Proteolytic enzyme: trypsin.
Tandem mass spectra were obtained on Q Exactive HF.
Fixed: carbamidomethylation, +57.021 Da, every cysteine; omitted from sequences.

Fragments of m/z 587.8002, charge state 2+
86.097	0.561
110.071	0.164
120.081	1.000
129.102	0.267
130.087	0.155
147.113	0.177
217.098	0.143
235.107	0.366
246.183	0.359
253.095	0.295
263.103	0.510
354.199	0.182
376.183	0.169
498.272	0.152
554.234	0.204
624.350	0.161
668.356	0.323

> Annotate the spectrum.
147.113,y1+
246.183,y2+
498.272,y4+
263.103,b2+
376.183,b3+
129.102,y1-H2O+
130.087,y1-NH3+
235.107,a2+
253.095,internal HD
86.097,imm L/I
110.071,imm H
120.081,imm F

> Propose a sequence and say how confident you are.
FDLMGIHDVK [very strong]